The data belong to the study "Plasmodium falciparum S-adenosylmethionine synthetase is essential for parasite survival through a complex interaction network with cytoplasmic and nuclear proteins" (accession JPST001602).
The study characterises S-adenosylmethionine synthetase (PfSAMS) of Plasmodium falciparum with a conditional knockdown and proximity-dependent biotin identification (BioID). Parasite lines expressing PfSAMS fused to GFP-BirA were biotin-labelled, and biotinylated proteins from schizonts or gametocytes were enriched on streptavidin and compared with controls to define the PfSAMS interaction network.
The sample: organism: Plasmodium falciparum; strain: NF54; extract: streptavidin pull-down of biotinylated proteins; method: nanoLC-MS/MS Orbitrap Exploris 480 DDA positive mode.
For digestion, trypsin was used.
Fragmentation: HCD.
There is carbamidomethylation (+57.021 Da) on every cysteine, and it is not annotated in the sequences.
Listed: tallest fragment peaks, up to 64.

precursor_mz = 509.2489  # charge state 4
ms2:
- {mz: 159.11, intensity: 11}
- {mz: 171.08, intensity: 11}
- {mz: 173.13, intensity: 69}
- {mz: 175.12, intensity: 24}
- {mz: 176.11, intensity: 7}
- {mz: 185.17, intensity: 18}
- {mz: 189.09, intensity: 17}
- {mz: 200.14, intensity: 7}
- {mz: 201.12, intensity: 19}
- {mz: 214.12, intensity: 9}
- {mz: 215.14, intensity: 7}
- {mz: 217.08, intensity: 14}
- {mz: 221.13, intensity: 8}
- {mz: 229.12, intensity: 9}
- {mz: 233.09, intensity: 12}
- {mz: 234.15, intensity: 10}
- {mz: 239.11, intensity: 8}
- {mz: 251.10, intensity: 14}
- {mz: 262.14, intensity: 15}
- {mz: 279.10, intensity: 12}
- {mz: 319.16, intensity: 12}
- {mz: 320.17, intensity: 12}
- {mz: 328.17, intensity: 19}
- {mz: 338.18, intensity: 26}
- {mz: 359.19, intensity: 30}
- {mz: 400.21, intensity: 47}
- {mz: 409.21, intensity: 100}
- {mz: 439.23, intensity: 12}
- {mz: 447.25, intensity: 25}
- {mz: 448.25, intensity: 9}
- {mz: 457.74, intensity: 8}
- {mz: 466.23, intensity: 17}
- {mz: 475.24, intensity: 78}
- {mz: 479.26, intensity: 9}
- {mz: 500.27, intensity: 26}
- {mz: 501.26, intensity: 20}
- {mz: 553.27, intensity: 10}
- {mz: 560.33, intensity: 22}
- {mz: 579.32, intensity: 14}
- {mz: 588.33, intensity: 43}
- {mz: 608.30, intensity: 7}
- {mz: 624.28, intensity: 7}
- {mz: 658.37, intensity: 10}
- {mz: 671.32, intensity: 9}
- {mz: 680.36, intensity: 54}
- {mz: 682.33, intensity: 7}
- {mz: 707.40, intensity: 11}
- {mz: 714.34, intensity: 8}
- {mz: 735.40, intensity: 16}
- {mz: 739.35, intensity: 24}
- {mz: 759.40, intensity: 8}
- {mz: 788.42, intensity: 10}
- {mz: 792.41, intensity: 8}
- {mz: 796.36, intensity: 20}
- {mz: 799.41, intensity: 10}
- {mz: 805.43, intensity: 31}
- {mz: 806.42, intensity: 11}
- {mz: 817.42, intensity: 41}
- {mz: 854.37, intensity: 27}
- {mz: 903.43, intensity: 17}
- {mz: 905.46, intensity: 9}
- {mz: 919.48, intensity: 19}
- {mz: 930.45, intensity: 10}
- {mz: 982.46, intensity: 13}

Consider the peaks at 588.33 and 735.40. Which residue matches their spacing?
The match is phenylalanine (F): gap 147.07, residue mass 147.07.

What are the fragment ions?
m/z 262.14: y2
m/z 359.19: y3
m/z 553.27: y5
m/z 796.36: y7
m/z 982.46: y9
m/z 328.17: b3
m/z 475.24: b4
m/z 588.33: b5
m/z 735.40: b6
m/z 229.12: b4-H2O++
m/z 905.46: b8-H2O
m/z 447.25: a4
m/z 560.33: a5
m/z 707.40: a6

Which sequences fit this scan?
{"RGNFLFTSESVNEGHPDK": "secure, 99%"}
Probable second peptide in the scan: SLHTLFGDK, 2+, precursor 509.27. Ions: b2 201.12, y3 319.16, b3 338.18, b4 439.23, y4 466.23, y5 579.32, y6 680.36, y7 817.42